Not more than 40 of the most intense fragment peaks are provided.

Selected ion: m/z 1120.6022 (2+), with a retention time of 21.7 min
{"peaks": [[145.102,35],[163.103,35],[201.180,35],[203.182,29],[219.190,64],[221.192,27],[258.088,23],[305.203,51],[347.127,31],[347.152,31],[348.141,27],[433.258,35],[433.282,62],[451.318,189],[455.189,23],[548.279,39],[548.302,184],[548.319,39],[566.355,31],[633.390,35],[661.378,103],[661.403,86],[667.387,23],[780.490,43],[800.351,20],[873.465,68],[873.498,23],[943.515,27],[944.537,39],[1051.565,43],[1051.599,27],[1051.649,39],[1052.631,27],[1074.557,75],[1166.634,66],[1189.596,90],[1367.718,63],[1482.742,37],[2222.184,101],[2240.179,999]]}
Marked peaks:
451.318,y1
548.302,b2
566.355,y2
633.390,a3
661.378,b3
667.387,y3
780.490,y4
943.515,b6
1051.599,y7
1074.557,b7
1166.634,y8
1189.596,b8
1482.742,y11
2240.179,precursor
Best hit: [iTRAQ8plex]-QDLPNAMN[Deamidated]AAEITDK[iTRAQ8plex]
ID confidence: 0.75
Alternative assignments: [iTRAQ8plex]-QDLPN[Deamidated]AMNAAEITDK[iTRAQ8plex], probability 0.15; [iTRAQ8plex]-QDLPNAMNAAEITDK[iTRAQ8plex] via the M+1 peak, probability 0.05
Observed mass: 2239.190 Da

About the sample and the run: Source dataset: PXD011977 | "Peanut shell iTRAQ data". The sample was prepared from Arachis hypogaea. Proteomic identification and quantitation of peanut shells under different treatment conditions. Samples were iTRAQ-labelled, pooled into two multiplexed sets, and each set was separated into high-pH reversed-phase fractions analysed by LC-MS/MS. Conditions of this sample: run type: fraction series; material: shell; extract: high-pH reversed-phase peptide fraction; itraq channels: mixed treatment conditions. Proteins were digested with trypsin. The peptides were measured on TripleTOF 5600.